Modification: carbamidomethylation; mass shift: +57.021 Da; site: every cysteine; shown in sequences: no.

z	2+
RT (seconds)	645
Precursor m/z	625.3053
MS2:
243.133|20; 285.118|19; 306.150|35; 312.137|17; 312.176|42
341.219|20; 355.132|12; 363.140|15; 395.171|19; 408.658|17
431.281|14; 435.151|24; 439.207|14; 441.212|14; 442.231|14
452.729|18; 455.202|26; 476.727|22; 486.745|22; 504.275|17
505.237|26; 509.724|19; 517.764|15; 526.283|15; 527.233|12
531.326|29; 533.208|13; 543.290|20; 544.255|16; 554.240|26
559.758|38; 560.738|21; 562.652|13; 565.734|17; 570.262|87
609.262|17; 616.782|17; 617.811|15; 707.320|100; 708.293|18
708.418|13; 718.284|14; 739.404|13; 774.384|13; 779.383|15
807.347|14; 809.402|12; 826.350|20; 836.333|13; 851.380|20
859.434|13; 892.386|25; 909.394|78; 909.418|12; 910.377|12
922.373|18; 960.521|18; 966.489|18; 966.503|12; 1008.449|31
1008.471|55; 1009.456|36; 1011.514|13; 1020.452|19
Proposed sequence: IQVW[Oxidation]HEEHR
Posterior probability: 90%
PTMs: oxidation on W4 | Chemical formula: C55H80N18O16 | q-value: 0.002 | Protein match: Moesin (Msn, P26041) | Position in protein: 172-180
Fragment annotation:
y2 312.176
y3 441.212
y4 570.262
y5 707.320
y6 909.394
y6 2+ 455.202
y7 1008.471
b3 341.219
b4 543.290
b6 809.402
y6-NH3 892.386
y8-H2O 2+ 559.758
prec-NH3 2+ 616.782
internal VW[Oxidation]H 439.207
internal HEEH 533.208

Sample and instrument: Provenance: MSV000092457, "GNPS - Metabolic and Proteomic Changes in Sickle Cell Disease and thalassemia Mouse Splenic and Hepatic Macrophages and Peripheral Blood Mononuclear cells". The material is from Mus musculus. Experimental condition: material: spleen macrophages; health: beta-thalassemia; genotype: Hbbth3/+ (heterozygous beta1/beta2 globin deletion). Protease used: trypsin. MS used: timsTOF Pro 2.